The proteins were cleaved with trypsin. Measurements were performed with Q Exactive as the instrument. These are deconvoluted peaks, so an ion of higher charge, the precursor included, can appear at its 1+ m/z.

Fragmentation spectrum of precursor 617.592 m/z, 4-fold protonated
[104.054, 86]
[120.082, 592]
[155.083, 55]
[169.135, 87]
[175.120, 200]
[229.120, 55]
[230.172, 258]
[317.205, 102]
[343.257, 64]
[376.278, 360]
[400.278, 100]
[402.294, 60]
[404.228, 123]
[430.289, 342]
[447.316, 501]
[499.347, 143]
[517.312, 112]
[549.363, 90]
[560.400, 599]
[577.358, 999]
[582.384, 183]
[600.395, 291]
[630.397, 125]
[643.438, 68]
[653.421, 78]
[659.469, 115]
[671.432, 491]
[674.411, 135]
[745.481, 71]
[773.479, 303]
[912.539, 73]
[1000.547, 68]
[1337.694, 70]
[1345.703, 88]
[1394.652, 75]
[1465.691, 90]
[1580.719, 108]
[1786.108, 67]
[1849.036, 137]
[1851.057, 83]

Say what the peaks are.
376.28 is y1 +K(+229.16) | 447.32 is y2 +A | 560.40 is y3 +L | 659.47 is y4 +V | 343.26 is b1 +(+229.16)-I | 400.28 is b2 +G | 499.35 is b3 +V | 600.40 is b4 +T | 671.43 is b5 +A | 912.54 is b8 +PGS | 1345.70 is b12 | 430.29 is y2-NH3 | 582.38 is b4-H2O | 653.42 is b5-H2O | 643.44 is a5 | 155.08 is internal-PG | 104.05 is M immonium | 120.08 is F immonium | 230.17 is tag ion

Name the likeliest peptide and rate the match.
1. (+229.16)-IGVTAPGSSTNMMANFVLAK(+229.16)	99%

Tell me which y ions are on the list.
y1, y2, y3 and y4.

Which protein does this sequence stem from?
ABC-type transporter, periplasmic component (H16_A2383, Q0K943), residues 144 to 163.

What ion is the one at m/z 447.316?
That peak, m/z 447.316, is y2: the last 2 residues (AK), charge 1+.